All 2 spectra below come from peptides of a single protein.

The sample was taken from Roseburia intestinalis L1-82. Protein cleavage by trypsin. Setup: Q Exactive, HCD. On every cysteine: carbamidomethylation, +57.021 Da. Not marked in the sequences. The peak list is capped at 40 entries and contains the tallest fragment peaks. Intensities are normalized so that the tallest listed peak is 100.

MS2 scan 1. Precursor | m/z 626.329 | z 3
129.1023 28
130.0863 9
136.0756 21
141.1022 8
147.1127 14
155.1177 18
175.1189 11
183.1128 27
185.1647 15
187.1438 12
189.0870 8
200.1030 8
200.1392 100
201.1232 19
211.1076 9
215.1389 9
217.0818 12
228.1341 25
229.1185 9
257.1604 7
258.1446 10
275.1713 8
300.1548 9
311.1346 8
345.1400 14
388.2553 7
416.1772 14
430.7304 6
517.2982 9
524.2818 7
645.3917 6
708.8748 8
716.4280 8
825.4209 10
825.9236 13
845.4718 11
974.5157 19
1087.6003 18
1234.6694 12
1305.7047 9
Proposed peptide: NLSEQAFLEEAKEIQK
P(correct): 0.99
Ions assigned: [(147.11, "y1"), (275.17, "y2"), (388.26, "y3"), (517.30, "y4"), (645.39, "y5"), (716.43, "y6"), (845.47, "y7"), (974.52, "y8"), (1087.60, "y9"), (1234.67, "y10"), (1305.70, "y11"), (825.42, "y14^2"), (228.13, "b2"), (129.10, "y1-H2O"), (130.09, "y1-NH3"), (257.16, "y2-H2O"), (258.14, "y2-NH3"), (708.87, "y12-NH3^2"), (211.11, "b2-NH3"), (200.14, "a2"), (183.11, "internal LS-H2O"), (189.09, "internal SE-CO"), (200.10, "internal QA"), (201.12, "internal LS"), (217.08, "internal SE"), (345.14, "internal SEQ"), (416.18, "internal SEQA"), (825.92, "y14^2 iso1")]

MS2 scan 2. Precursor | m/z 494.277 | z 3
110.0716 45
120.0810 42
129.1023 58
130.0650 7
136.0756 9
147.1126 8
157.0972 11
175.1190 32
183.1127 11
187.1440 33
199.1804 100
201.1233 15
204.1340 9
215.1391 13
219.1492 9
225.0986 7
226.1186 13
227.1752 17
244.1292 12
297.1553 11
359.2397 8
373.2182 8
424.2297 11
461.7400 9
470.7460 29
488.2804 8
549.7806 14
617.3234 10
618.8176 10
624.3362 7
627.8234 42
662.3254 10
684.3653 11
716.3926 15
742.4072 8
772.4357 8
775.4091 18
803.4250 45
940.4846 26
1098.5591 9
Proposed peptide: IIGVSAHSVEEALR
P(correct): 0.99
Ions assigned: [(175.12, "y1"), (359.24, "y3"), (488.28, "y4"), (617.32, "y5"), (716.39, "y6"), (803.43, "y7"), (940.48, "y8"), (470.75, "y8^2"), (1098.56, "y10"), (549.78, "y10^2"), (627.82, "y12^2"), (684.37, "y13^2"), (227.18, "b2"), (461.74, "y8-H2O^2"), (618.82, "y12-H2O^2"), (199.18, "a2"), (129.10, "internal GV-CO"), (157.10, "internal GV"), (225.10, "internal HS"), (226.12, "internal GVS-H2O"), (244.13, "internal GVS"), (110.07, "imm H")]

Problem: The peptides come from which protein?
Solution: Thiamine-phosphate synthase (thiE, C7GD13).

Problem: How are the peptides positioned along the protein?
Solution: NLSEQAFLEEAKEIQK (45-60), IIGVSAHSVEEALR (107-120).

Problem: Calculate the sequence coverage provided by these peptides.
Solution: Sequence coverage: 30/212 residues, 14%.